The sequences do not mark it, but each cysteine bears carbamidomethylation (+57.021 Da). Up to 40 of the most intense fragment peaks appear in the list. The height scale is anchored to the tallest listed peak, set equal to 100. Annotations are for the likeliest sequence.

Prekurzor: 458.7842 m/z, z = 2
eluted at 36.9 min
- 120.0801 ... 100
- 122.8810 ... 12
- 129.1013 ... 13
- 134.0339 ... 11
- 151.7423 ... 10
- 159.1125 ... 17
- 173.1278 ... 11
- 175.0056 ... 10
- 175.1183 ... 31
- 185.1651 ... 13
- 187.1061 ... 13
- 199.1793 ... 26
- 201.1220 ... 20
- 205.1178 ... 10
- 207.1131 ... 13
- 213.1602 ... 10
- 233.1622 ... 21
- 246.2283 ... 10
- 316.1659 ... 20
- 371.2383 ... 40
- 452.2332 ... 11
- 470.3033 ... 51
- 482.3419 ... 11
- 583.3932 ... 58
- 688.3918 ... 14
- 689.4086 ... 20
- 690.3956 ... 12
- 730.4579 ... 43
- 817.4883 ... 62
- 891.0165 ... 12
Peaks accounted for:
- 175.1183: y(1)
- 371.2383: y(3)
- 470.3033: y(4)
- 583.3932: y(5)
- 730.4579: y(6)
- 817.4883: y(7)
- 187.1061: b(2)
- 316.1659: b(3)-H2O
- 159.1125: a(2)
- 185.1651: internal-IV-CO
- 213.1602: internal-IV
- 120.0801: immonium F
Shortlist:
- VSFIVPVR (confident, 99%)
PTMs: none
Molecular formula: C44H73N11O10
Calculated mass: 915.5542 Da
Intensity explained: 65%
Bond coverage: 6 of 7
Precursor neutral mass: 915.554 Da
Residues the ladder does not order: P6-V7

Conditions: Proteins were subjected to digestion with trypsin. Setup: Orbitrap Exploris 480, HCD.